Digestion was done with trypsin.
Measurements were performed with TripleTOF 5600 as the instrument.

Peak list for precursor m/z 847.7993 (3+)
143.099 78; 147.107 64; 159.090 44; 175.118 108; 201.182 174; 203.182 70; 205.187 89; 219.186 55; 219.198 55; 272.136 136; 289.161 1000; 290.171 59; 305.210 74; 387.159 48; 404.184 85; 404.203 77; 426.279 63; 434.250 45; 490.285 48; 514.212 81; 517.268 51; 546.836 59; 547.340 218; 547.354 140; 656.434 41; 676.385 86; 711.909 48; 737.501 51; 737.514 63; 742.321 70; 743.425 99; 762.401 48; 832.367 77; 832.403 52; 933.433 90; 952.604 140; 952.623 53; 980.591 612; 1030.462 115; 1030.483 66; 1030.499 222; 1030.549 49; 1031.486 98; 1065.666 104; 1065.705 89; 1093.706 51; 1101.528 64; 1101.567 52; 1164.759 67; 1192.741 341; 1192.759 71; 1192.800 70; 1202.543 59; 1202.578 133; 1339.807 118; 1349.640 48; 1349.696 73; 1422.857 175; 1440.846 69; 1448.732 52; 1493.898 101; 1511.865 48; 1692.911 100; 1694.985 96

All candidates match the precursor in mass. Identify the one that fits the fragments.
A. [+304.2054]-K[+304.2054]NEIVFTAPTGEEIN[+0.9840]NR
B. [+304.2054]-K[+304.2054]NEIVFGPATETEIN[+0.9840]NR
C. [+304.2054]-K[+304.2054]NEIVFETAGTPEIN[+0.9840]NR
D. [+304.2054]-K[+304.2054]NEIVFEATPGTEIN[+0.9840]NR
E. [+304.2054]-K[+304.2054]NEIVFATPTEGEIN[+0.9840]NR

Result: A, [+304.2054]-K[+304.2054]NEIVFTAPTGEEIN[+0.9840]NR. Compare the matched b and y ions: 17 for A, 13 for B, 12 for C, 12 for D and 15 for E.

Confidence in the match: 0.99
Fragment matches:
mz,ion
289.161,y2
980.591,b3
547.340,b4 2+
1422.857,b7-H2O
952.604,a3
272.136,y2-NH3
1202.578,y11
1339.807,b6
175.118,y1
1493.898,b8-H2O
933.433,y8
404.184,y3
514.212,int PTGEE
832.367,y7
305.210,tag ion
1192.759,b5
1440.846,b7
1164.759,a5
1030.483,y9
1101.528,y10
737.514,b1
426.279,b2 2+
517.268,y4
1349.640,y12
387.159,y3-NH3